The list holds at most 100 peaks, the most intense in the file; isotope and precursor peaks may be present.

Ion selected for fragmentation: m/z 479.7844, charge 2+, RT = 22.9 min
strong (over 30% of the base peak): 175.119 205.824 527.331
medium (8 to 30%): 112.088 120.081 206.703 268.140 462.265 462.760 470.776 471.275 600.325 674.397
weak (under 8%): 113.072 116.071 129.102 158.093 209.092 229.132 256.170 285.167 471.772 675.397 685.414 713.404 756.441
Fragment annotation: y1 175.119, y5 527.331, y6 674.397, b2 285.167, b5 600.325, b6 713.404, y1-NH3 158.093, y2-NH3 229.132, b2-NH3 268.140, a6 685.414, p-H2O 2+ 470.776, p-NH3 2+ 471.275, imm R-NH3 112.088, imm F 120.081, p-NH3 2+ iso1 471.772, y6 iso1 675.397
Best candidate: QRFPALAR
How sure: 99%
Modified residues: none; Molecular formula: C43H71N15O10; Theoretical neutral mass: 957.5508 Da; Explained intensity: 56%; Bonds covered: 5 of 7; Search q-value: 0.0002; Neutral mass: 957.554 Da

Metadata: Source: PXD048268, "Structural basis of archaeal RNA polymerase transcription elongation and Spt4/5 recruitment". Organism(s): Pyrococcus furiosus. The digest was prepared with trypsin. Instrument: Q Exactive HF.